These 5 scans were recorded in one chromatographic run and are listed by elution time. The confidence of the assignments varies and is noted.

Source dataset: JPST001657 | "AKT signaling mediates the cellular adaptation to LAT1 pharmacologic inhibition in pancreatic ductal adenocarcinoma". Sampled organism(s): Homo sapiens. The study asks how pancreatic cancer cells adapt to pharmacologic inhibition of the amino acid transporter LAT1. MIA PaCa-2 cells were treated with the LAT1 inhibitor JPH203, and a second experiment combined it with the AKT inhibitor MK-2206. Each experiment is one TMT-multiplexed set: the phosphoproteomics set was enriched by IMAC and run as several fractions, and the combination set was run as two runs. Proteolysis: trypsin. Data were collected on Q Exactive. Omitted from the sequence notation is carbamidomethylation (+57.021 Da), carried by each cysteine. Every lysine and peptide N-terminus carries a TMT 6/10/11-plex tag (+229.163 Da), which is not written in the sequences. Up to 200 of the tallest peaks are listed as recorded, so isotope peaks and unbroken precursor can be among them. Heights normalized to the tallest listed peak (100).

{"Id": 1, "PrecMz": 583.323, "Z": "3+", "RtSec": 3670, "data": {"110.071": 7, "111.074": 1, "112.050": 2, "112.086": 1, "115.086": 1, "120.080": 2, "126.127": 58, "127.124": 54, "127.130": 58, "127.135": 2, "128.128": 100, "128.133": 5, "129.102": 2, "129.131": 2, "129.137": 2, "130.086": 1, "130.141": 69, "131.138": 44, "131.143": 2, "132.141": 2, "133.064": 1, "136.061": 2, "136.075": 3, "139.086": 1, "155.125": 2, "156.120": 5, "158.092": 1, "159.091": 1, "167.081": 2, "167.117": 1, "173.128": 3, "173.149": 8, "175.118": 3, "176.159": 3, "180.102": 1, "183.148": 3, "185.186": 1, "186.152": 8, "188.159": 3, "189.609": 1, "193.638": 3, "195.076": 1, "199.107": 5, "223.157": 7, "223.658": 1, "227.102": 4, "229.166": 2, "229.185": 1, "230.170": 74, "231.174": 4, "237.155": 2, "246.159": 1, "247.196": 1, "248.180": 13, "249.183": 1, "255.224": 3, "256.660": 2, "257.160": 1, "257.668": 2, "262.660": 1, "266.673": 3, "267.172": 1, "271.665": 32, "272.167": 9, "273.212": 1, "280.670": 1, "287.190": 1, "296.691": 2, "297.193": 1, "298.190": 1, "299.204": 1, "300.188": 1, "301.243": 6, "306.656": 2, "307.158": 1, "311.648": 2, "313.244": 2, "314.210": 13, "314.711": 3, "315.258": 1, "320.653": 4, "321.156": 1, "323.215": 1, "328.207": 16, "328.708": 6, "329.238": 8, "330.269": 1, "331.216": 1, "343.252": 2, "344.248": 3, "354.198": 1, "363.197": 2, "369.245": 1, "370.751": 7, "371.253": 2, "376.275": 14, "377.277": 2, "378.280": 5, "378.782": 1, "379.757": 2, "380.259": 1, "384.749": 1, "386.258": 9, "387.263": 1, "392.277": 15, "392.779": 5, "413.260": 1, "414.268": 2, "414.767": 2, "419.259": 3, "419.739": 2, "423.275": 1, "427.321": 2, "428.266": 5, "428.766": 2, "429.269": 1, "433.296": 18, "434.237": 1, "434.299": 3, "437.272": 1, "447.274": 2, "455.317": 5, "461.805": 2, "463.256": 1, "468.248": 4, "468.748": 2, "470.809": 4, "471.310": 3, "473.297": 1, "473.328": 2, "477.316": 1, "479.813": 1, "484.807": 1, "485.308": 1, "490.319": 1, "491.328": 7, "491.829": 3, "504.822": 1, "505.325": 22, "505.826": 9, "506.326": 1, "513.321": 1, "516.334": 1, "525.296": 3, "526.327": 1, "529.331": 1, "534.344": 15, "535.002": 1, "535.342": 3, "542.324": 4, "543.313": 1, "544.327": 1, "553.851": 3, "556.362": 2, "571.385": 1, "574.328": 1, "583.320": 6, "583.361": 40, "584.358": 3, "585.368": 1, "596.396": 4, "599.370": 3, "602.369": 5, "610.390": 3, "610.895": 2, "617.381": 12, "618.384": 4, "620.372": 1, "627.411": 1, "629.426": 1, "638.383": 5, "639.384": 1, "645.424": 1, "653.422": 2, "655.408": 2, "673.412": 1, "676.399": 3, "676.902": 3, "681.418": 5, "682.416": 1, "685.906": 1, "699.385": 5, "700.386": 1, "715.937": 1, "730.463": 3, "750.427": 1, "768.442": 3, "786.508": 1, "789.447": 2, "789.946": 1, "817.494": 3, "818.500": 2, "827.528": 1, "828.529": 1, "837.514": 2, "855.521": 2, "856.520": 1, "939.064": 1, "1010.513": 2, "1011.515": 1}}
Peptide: no confident match
Precursor neutral mass: 1746.947 Da

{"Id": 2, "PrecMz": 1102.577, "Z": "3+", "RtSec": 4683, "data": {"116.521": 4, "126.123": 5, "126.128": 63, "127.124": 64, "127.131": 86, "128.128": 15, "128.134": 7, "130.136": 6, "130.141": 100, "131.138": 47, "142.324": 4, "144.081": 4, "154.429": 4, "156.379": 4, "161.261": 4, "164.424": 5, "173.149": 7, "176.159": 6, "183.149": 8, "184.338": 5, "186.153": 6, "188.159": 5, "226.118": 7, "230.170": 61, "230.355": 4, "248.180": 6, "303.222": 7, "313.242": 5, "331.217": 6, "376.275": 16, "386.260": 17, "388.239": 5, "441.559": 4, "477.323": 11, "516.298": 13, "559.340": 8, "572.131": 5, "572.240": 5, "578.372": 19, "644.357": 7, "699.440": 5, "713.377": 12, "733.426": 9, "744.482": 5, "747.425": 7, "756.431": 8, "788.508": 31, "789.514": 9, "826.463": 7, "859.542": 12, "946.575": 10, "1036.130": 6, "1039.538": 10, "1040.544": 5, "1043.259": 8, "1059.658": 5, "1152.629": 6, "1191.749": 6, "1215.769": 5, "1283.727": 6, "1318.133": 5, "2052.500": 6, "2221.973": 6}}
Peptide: TGQAGS[Phospho]LSGSPKPFS[Phospho]PQLSAPITTK via the M+1 peak - about even, 50% or TGQAGSLSGS[Phospho]PKPFS[Phospho]PQLSAPITTK via the M+1 peak - less likely, 30% or TGQAGSLS[Phospho]GSPKPFS[Phospho]PQLSAPITTK via the M+1 peak - less likely, 15%
The peaks do not settle the modification site.
Organism: Homo sapiens
Precursor neutral mass: 3304.709 Da (M+1 peak)
Annotated peaks, assuming the first:
reporter ion: 126.123
reporter ion: 126.128
reporter ion: 127.124
reporter ion: 127.131
reporter ion: 128.128
reporter ion: 128.134
reporter ion: 130.136
reporter ion: 130.141
reporter ion: 131.138
intact tag: 230.170
a1: 303.222
b1: 331.217
y1: 376.275
b2: 388.239
y2: 477.323
b3: 516.298
y3: 578.372
b5: 644.357
int(PKPF): 699.440
b6-H3PO4: 713.377
b12-H3PO4++: 756.431
y5: 788.508
y5 13C: 789.514
b7-H3PO4: 826.463
y6: 859.542
y7: 946.575
y8: 1059.658

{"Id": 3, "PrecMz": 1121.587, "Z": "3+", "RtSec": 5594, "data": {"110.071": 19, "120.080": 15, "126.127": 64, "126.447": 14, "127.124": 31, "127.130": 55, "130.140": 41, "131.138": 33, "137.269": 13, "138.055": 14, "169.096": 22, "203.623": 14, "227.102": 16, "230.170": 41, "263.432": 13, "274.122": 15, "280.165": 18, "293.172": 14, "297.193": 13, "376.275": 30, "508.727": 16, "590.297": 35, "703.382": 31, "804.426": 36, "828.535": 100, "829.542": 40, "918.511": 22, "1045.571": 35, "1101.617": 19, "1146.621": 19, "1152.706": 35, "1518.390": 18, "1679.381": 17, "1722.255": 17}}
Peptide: DGSTLTLQTPSS[Phospho]PILCTQPAGVPEILK via the M+1 peak - about even, 55% or DGSTLTLQTPS[Phospho]SPILCTQPAGVPEILK via the M+1 peak - less likely, 15% or DGSTLTLQTPSSPILCT[Phospho]QPAGVPEILK via the M+1 peak - less likely, 10% or DGSTLTLQTPS[Phospho]SPILCTQ[Deamidated]PAGVPEILK - less likely, 5%
Organism: Homo sapiens
Precursor neutral mass: 3361.739 Da (M+1 peak)
Annotated peaks, assuming the first:
reporter ion: 126.127
reporter ion: 127.124
reporter ion: 127.130
reporter ion: 130.140
reporter ion: 131.138
int(PA): 169.096
int(PE): 227.102
intact tag: 230.170
int(LC): 274.122
y1: 376.275
b4: 590.297
b5: 703.382
b6: 804.426
y5: 828.535
y5 13C: 829.542
b8: 1045.571
b9: 1146.621
y9: 1152.706

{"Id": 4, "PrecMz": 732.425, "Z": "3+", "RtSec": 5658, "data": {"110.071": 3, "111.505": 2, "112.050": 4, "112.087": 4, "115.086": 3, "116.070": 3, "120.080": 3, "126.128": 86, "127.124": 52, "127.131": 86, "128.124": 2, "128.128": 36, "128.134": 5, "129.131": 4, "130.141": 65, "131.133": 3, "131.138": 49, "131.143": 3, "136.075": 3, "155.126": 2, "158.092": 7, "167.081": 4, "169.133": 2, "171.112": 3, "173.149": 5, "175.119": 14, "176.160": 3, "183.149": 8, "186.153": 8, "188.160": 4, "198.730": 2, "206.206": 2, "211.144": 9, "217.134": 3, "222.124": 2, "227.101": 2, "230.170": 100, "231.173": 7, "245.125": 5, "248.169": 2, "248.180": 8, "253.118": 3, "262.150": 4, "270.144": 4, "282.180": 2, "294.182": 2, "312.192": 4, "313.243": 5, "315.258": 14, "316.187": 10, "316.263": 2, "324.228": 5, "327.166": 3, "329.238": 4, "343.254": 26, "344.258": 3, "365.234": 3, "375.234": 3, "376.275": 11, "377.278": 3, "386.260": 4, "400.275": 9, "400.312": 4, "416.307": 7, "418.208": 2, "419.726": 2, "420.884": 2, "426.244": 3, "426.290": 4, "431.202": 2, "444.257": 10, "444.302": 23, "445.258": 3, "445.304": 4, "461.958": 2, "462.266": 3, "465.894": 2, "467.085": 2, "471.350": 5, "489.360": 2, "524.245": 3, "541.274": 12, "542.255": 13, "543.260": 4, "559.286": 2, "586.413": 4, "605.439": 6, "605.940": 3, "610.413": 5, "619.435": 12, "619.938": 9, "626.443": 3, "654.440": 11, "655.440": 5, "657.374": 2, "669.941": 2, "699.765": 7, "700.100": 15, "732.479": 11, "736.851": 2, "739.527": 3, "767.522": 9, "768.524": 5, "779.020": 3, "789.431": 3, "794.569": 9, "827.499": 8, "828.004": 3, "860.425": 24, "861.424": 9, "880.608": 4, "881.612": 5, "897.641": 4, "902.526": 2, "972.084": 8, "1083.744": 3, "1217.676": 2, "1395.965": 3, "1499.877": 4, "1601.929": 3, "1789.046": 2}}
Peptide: LTPLILKPFGN[Deamidated]S[Phospho]ISR - highly likely, 90%
Molecular formula: C93[13C]8H170N21[15N]2O28P
Organism: Homo sapiens
Precursor neutral mass: 2194.253 Da
Annotated peaks:
imm R-NH3: 112.087
imm F: 120.080
reporter ion: 126.128
reporter ion: 127.124
reporter ion: 127.131
reporter ion: 128.124
reporter ion: 128.128
reporter ion: 128.134
reporter ion: 129.131
reporter ion: 130.141
reporter ion: 131.133
reporter ion: 131.138
reporter ion: 131.143
y1-NH3: 158.092
y1: 175.119
intact tag: 230.170
intact tag 13C: 231.173
y2-NH3: 245.125
y2: 262.150
int(TPL-H2O): 294.182
int(TPL): 312.192
a1: 315.258
a1 13C: 316.263
int(PLI): 324.228
b1: 343.254
b1 13C: 344.258
y3: 375.234
a2: 416.307
b2-H2O: 426.290
y4-H3PO4: 444.257
b2: 444.302
y4-H3PO4 13C: 445.258
b2 13C: 445.304
y5-H3PO4: 559.286
b7++: 619.435
b7++ 13C: 619.938
a4: 626.443
b4: 654.440
b4 13C: 655.440
p-H3PO4+++: 699.765
p-H3PO4+++ 13C: 700.100
a5: 739.527
b5: 767.522
b5 13C: 768.524
int(PLILK): 794.569
y13-H3PO4++: 827.499
y13-H3PO4++ 13C: 828.004
y8-H3PO4: 860.425
y8-H3PO4 13C: 861.424
b6: 880.608
b6 13C: 881.612
y9-H3PO4: 1217.676

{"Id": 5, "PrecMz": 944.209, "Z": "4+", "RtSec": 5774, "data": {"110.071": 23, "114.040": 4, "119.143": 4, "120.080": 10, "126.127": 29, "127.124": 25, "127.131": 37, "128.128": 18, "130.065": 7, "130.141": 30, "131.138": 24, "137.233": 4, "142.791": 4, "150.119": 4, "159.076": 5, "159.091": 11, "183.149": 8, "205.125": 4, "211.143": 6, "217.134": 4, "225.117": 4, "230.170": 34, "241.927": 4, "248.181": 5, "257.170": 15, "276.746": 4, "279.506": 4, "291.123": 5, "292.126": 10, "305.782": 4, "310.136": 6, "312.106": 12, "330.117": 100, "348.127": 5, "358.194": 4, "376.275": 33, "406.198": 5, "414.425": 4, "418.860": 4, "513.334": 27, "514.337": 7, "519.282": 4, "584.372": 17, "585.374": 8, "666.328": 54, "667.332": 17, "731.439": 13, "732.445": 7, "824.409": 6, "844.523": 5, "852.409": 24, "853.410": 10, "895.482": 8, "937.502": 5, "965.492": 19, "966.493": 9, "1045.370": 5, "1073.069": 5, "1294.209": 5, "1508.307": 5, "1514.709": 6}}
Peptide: SSFDWLTGSSTDPLVDHTS[Phospho]PSSDSLLFAHK via the M+1 peak - less likely, 25% or SSFDWLTGS[Phospho]STDPLVDHTSPSSDSLLFAHK via the M+1 peak - less likely, 10% or SSFDWLTGSS[Phospho]TDPLVDHTSPSSDSLLFAHK via the M+1 peak - less likely, 10% or SSFDWLTGSSTDPLVDHTSPSS[Phospho]DSLLFAHK via the M+1 peak - less likely, 10%
The peaks do not settle the modification site.
Precursor neutral mass: 3772.807 Da (M+1 peak)
Annotated peaks, assuming the first:
imm H: 110.071
imm F: 120.080
reporter ion: 126.127
reporter ion: 127.124
reporter ion: 127.131
reporter ion: 128.128
reporter ion: 130.141
reporter ion: 131.138
int(TG): 159.076
imm W: 159.091
int(PL-CO): 183.149
int(PL): 211.143
intact tag: 230.170
y2++: 257.170
y1: 376.275
y2: 513.334
y2 13C: 514.337
y3: 584.372
y3 13C: 585.374
b4: 666.328
b4 13C: 667.332
y4: 731.439
y4 13C: 732.445
a5: 824.409
y5: 844.523
b5: 852.409
b5 13C: 853.410
a6: 937.502
b6: 965.492
b6 13C: 966.493